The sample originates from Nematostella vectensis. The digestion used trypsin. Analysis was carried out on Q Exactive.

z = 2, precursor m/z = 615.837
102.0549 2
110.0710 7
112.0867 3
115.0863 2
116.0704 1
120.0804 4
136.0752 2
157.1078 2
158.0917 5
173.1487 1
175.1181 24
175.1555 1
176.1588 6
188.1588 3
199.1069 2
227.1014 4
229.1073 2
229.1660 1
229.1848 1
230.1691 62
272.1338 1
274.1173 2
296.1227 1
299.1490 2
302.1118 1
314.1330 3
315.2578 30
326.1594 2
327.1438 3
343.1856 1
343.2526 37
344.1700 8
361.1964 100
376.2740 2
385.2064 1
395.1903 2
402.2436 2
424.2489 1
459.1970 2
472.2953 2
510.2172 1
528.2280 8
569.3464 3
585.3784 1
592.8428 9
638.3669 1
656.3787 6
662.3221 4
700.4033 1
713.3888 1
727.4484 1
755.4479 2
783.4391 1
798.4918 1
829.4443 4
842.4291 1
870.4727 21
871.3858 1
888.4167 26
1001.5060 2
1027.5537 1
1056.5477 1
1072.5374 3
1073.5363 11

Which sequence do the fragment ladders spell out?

The neutral mass of the precursor (m/z 615.837, 2+) is 1229.659 Da.

In the y series, reading runs from the C-terminus and begins at water plus a proton (19.018):
y1 175.1181: +156.1003 = R
y2 361.1964: +186.0783 = W
y? 662.3221: +301.1257 = perhaps D + W (order unknown)
y? 888.4167: +226.0946 = perhaps E + P (order unknown)
The gap from the last y ion to the whole peptide (MH+) is 342.25, which corresponds to L/I with the terminal +229.16

b fragments, read from the N-terminus, starting with one proton (1.007):
b1 343.2526: +342.2453 = L/I with the terminal +229.16
b3 569.3464: +226.0938 = perhaps E + P (order unknown)
b4 656.3787: +87.0323 = S
b5 755.4479: +99.0692 = V
b6 870.4727: +115.0248 = D
b7 1056.5477: +186.0750 = W
Delta mass, final b ion to full peptide (MH+ minus water): 156.11 = R

That gives [TMT6plex]-L[226.0938 Da]SVDWR; these steps do not settle the rest. Any L could be I.

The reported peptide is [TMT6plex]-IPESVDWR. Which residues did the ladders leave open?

Gap 226.0938 -> PE (226.095)
Whole peptide: calculated 1229.661 Da, measured 1229.659.

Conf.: near certain, 99%
Identified fragments: 175.1181 = y1+ +R, 361.1964 = y2+ +W, 662.3221 = y5+ +SVD, 888.4167 = y7+ +PE, 343.2526 = b1+ +[TMT6plex]-I, 569.3464 = b3+ +PE, 656.3787 = b4+ +S, 755.4479 = b5+ +V, 870.4727 = b6+ +D, 1056.5477 = b7+ +W, 157.1078 = y1-H2O+, 158.0917 = y1-NH3+, 343.1856 = y2-H2O+, 344.1700 = y2-NH3+, 459.1970 = y3-NH3+, 871.3858 = y7-NH3+, 638.3669 = b4-H2O+, 315.2578 = a1+, 727.4484 = a5+, 199.1069 = internal PE-CO, 227.1014 = internal PE, 274.1173 = internal DW-CO, 296.1227 = internal PES-H2O, 302.1118 = internal DW, 314.1330 = internal PES, 528.2280 = internal PESVD, 102.0549 = imm. E, 112.0867 = imm. R-NH3, 230.1691 = intact tag